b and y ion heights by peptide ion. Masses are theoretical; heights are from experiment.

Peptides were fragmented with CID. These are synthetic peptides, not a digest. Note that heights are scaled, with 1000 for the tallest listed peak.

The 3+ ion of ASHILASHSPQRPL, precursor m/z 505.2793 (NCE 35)
452.735 [1000] b9^2 | 610.367 [509] y5 | 553.309 [303] y10^2 | 409.219 [255] b4 | 609.851 [172] y11^2 |
697.399 [143] y6 | 496.767 [132] y9^2 | 296.135 [109] b3 | 305.687 [98] y5^2 | 678.381 [71] y12^2 |
461.249 [62] y8^2 | 417.733 [43] y7^2 | 349.203 [40] y6^2 | 522.303 [37] b5 | 680.373 [27] b7 |
593.341 [24] b6 | 817.432 [24] b8 | 229.155 [19] y2 | 297.174 [18] b6^2 | 513.314 [18] y4 |
904.464 [16] b9 | 193.132 [16] y3^2 | 385.256 [14] y3 | 691.868 [14] b13^2 | 643.342 [14] b12^2 |
565.291 [10] b11^2 | 340.690 [9] b7^2 | 721.897 [8] y13^2 | 992.527 [4] y9 | 159.076 [4] b2 |
834.458 [3] y7 | 921.490 [2] y8 | 1105.611 [1] y10 | 257.161 [1] y4^2 | 205.113 [1] b4^2 |
501.262 [1] b10^2

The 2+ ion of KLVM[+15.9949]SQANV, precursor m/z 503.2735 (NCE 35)
444.734 [1000] b8^2 | 774.418 [274] b7 | 488.290 [166] b4 | 703.381 [150] b6 | 341.255 [135] b3 |
888.461 [115] b8 | 232.129 [106] y2 | 665.292 [85] y6 | 431.225 [84] y4 | 518.257 [72] y5 |
387.713 [61] b7^2 | 303.166 [55] y3 | 575.322 [45] b5 | 764.361 [38] y7 | 242.186 [23] b2 |
352.194 [8] b6^2 | 877.445 [2] y8 | 288.165 [1] b5^2

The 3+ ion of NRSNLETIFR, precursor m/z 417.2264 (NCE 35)
357.680 [1000] b6^2 | 536.319 [725] y4 | 408.204 [353] b7^2 | 322.187 [272] y2 | 464.746 [270] b8^2 |
293.159 [258] b5^2 | 268.663 [218] y4^2 | 435.271 [174] y3 | 472.226 [155] b4 | 585.310 [145] b5 |
665.362 [141] y5 | 714.353 [107] b6 | 333.184 [62] y5^2 | 175.119 [58] y1 | 538.280 [55] b9^2 |
271.151 [37] b2 | 218.139 [29] y3^2 | 568.315 [26] y9^2 | 815.401 [15] b7 | 490.264 [9] y8^2 |
136.079 [6] b2^2 | 236.617 [4] b4^2 | 179.595 [1] b3^2 | 778.446 [1] y6

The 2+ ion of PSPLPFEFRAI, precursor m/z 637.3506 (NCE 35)
879.472 [1000] y7 | 545.308 [619] y9^2 | 440.240 [366] y7^2 | 1089.609 [225] y9 | 395.229 [142] b4 |
588.824 [108] y10^2 | 506.309 [95] y4 | 782.420 [39] y6 | 768.393 [32] b7 | 571.803 [31] b10^2 |
992.556 [31] y8 | 496.782 [28] y8^2 | 536.285 [21] b9^2 | 1176.641 [20] y10 | 282.145 [20] b3 |
185.092 [16] b2 | 359.240 [13] y3 | 492.282 [10] b5 | 915.461 [6] b8 | 1071.562 [2] b9 |
203.139 [1] y2 | 391.713 [1] y6^2 | 1142.599 [1] b10 | 639.350 [1] b6 | 635.351 [1] y5

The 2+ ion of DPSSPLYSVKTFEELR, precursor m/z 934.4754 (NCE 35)
876.962 [1000] y15^2 | 741.404 [209] y12^2 | 828.436 [135] y14^2 | 784.920 [110] y13^2 | 1108.600 [107] y9 |
794.404 [81] y6 | 922.499 [78] y7 | 1481.800 [67] y12 | 1271.663 [53] y10 | 1021.568 [48] y8 |
760.351 [47] b7 | 693.357 [28] y5 | 546.288 [26] y4 | 847.383 [21] b8 | 847.420 [21] b15^2 |
636.335 [17] y10^2 | 588.301 [15] b11^2 | 417.246 [13] y3 | 597.288 [13] b6 | 1451.705 [12] b13 |
946.452 [11] b9 | 288.203 [10] y2 | 790.878 [10] b14^2 | 1384.747 [9] y11 | 511.287 [8] y8^2 |
1175.594 [8] b11 | 1580.748 [8] b14 | 387.151 [8] b4 | 1693.832 [7] b15 | 1568.832 [6] y13 |
484.204 [6] b5 | 1322.663 [5] b12 | 1074.547 [4] b10 | 726.356 [3] b13^2 | 1655.864 [3] y14 |
692.877 [3] y11^2 | 300.119 [2] b3

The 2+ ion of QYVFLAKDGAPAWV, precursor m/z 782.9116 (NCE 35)
1093.568 [1000] b10 | 472.255 [900] y4 | 724.372 [795] b13^2 | 715.341 [416] y7 | 722.387 [310] b6 |
914.473 [294] y9 | 1174.625 [244] y11 | 843.436 [216] y8 | 1261.658 [207] b12 | 651.350 [202] b5 |
304.166 [170] y2 | 631.332 [142] b12^2 | 1027.557 [142] y10 | 391.198 [134] b3 | 1022.531 [107] b9 |
600.314 [100] y6 | 543.293 [93] y5 | 1273.694 [87] y12 | 538.266 [85] b4 | 850.482 [84] b7 |
965.509 [78] b8 | 637.351 [62] y12^2 | 292.129 [46] b2 | 457.740 [39] y9^2 | 483.258 [33] b8^2 |
1190.620 [30] b11 | 547.287 [18] b10^2 | 375.203 [18] y3 | 422.222 [5] y8^2

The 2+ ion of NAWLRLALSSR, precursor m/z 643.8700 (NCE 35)
938.557 [1000] b8 | 372.167 [793] b3 | 1112.621 [703] b10 | 533.304 [681] y5 | 462.267 [598] y4 |
825.473 [586] b7 | 1025.589 [519] b9 | 586.849 [501] y10^2 | 551.330 [480] y9^2 | 754.436 [318] b6 |
646.388 [299] y6 | 349.183 [272] y3 | 513.298 [244] b9^2 | 262.151 [197] y2 | 458.290 [168] y8^2 |
485.251 [152] b4 | 802.489 [134] y7 | 915.573 [107] y8 | 401.748 [78] y7^2 | 377.722 [56] b6^2 |
413.240 [53] b7^2 | 186.087 [44] b2 | 1101.653 [33] y9 | 267.156 [24] y5^2 | 321.180 [4] b5^2 |
1172.690 [3] y10

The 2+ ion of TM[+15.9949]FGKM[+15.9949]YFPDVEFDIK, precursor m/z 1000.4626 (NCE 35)
962.483 [1000] y8 | 865.430 [523] y7 | 1038.442 [467] b8 | 876.421 [452] y14^2 | 750.403 [407] y6 |
1740.728 [295] b14 | 1272.615 [278] y10 | 1109.551 [262] y9 | 1250.522 [249] b10 | 1419.650 [219] y11 |
870.868 [162] b14^2 | 522.292 [148] y4 | 651.335 [147] y5 | 1349.590 [135] b11 | 891.374 [132] b7 |
1478.633 [74] b12 | 927.410 [73] b15^2 | 581.275 [71] b5 | 728.311 [57] b6 | 739.820 [49] b12^2 |
375.224 [36] y3 | 710.329 [34] y11^2 | 1604.766 [33] y13 | 1625.701 [31] b13 | 813.354 [30] b13^2 |
453.180 [29] b4 | 675.299 [28] b11^2 | 396.159 [25] b3 | 1853.812 [25] b15 | 1135.495 [21] b9 |
774.376 [18] y12^2 | 568.251 [17] b9^2 | 1751.835 [16] y14 | 1547.745 [15] y12 | 555.279 [4] y9^2

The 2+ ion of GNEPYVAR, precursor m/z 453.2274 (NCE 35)
605.341 [1000] y5 | 301.114 [384] b3 | 246.156 [154] y2 | 734.383 [150] y6 | 172.072 [145] b2 |
367.695 [103] y6^2 | 508.288 [80] y4 | 660.299 [62] b6 | 303.174 [57] y5^2 | 345.224 [35] y3 |
175.119 [31] y1 | 731.336 [24] b7 | 424.717 [23] y7^2 | 561.230 [13] b5 | 398.167 [8] b4 |
254.648 [4] y4^2

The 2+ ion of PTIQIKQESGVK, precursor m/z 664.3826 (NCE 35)
565.332 [1000] y10^2 | 775.431 [744] y7 | 647.336 [668] y6 | 888.515 [536] y8 | 1016.573 [381] y9 |
440.250 [349] b4 | 553.334 [336] b5 | 390.235 [331] y4 | 938.531 [224] b8 | 615.856 [212] y11^2 |
1181.652 [188] b11 | 519.277 [156] y5 | 1129.658 [140] y10 | 681.429 [75] b6 | 591.330 [70] b11^2 |
405.248 [63] b7^2 | 1025.563 [59] b9 | 312.192 [56] b3 | 303.203 [56] y3 | 809.488 [54] b7 |
199.108 [39] b2 | 1082.584 [35] b10 | 1230.705 [31] y11 | 541.796 [29] b10^2 | 246.181 [24] y2 |
444.761 [18] y8^2 | 469.769 [17] b8^2 | 513.285 [17] b9^2 | 341.218 [13] b6^2 | 388.219 [10] y7^2 |
324.172 [3] y6^2